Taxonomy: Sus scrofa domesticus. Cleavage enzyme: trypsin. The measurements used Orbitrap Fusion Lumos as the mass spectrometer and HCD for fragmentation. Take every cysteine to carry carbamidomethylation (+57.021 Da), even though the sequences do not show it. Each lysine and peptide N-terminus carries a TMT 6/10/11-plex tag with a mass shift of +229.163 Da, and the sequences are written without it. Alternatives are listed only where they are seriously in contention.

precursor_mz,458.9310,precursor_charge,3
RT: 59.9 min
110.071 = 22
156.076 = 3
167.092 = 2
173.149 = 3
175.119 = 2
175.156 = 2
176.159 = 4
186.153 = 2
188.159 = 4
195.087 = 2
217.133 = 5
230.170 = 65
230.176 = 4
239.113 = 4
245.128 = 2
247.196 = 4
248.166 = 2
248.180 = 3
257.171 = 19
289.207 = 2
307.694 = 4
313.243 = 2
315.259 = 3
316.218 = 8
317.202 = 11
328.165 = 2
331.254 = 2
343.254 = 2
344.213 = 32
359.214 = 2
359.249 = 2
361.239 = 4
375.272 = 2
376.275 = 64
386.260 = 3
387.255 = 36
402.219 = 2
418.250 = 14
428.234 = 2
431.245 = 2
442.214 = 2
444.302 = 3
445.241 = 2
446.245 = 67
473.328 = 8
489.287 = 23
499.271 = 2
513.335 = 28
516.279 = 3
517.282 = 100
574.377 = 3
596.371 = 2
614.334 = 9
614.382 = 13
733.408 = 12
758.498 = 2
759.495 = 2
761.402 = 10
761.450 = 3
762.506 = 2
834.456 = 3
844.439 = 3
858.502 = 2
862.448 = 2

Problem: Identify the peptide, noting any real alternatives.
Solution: SEAPFTHK 0.99

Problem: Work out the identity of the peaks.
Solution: 517.282 b3+, 446.245 b2+, 230.170 cleaved tag, 376.275 y1+, 513.335 y2+, 489.287 a3+, 110.071 immonium H, 257.171 y2++, 418.250 a2+, 614.382 y3+, 733.408 a5+, 317.202 b1+, 761.402 b5+, 614.334 b4+, 217.133 int PF-CO, 239.113 int TH, 307.694 y3++, 844.439 b6-H2O+, 761.450 y4+, 834.456 a6+, 428.234 b2-H2O+, 289.207 a1+, 858.502 y5+, 245.128 int PF, 862.448 b6+, 596.371 y3-H2O+, 499.271 b3-H2O+, 359.249 y1-NH3+